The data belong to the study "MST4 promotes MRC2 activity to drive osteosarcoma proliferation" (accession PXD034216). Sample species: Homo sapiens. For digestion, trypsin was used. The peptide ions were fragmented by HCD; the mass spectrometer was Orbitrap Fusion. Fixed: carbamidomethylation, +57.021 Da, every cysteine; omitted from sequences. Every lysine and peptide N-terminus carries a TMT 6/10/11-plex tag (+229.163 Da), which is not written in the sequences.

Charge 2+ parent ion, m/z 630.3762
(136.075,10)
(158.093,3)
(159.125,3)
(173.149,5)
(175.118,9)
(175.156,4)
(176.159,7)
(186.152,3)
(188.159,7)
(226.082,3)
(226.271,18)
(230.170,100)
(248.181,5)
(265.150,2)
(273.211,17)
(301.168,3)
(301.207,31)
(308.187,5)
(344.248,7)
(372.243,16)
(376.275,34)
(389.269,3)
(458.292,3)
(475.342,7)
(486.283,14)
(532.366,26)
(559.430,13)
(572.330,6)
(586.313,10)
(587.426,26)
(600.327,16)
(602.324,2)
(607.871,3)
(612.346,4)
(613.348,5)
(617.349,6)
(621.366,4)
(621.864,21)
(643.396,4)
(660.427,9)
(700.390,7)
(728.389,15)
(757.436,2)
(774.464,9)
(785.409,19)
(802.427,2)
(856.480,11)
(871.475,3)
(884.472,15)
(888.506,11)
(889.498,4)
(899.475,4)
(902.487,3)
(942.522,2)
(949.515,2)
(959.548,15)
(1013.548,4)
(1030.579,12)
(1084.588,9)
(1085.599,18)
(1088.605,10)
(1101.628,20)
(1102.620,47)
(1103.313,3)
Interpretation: AANNQGVK (99%)
Modifications: only the fixed ones | Calculated monoisotopic mass: 1258.7399 Da | Explained intensity: 59% | Bond coverage: 7 of 7 | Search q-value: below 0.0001 | Source protein: UPF0415 protein C7orf25 (C7orf25, Q9BPX7) | Taxon: Homo sapiens | Order not fixed by the main ion series: none
Identified fragments:
ion	m/z
intact tag	230.170
y1	376.275
b1	301.207
y3	532.366
precursor-NH3^2	621.864
b6	785.409
a1	273.211
b2	372.243
b4	600.327
y7	959.548
b5	728.389
b7	884.472
b3	486.283
y6	888.506
a7	856.480
y4	660.427
y5	774.464
a2	344.248
a5	700.390
y2	475.342
a4	572.330
precursor-H2O^2	621.366
y4-NH3	643.396
a3	458.292
y6-NH3	871.475
y5-NH3	757.436
y7-NH3	942.522